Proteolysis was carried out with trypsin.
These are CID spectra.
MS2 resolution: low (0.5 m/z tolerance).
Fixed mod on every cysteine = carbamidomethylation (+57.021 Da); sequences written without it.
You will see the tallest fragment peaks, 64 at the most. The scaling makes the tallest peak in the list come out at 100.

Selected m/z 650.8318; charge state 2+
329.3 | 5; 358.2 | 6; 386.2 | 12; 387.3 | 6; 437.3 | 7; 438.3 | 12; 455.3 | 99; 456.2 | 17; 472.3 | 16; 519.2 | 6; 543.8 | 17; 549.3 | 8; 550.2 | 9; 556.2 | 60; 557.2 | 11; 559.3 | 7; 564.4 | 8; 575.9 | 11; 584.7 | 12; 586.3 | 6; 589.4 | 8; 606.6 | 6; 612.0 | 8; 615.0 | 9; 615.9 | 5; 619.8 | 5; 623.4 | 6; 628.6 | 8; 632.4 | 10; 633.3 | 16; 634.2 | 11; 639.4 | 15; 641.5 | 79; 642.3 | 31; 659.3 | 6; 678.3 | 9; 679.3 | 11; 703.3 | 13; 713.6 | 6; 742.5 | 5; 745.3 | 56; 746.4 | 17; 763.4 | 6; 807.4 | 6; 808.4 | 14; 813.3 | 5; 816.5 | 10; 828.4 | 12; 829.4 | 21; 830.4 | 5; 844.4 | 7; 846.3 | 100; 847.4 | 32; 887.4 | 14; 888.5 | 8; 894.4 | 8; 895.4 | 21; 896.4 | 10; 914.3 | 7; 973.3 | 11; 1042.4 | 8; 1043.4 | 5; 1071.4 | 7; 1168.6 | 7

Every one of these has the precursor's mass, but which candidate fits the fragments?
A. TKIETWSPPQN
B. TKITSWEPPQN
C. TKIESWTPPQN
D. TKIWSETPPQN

Choice C (TKIESWTPPQN). b and y ions matched: 8 for A, 7 for B, 12 for C and 10 for D.

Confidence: near certain, 99%
Marked peaks:
b7	846.3
y4 or b4-NH3	455.3
precursor-H2O 2+	641.5
y5	556.2
b6	745.3
b7 isotope	847.4
y7	829.4
b6 isotope	746.4
b4	472.3
b7-H2O	828.4
y5 isotope	557.2
b5	559.3
y4-H2O	437.3
y9	1071.4
b10	1168.6
y3	358.2
y7 isotope	830.4
y6	742.5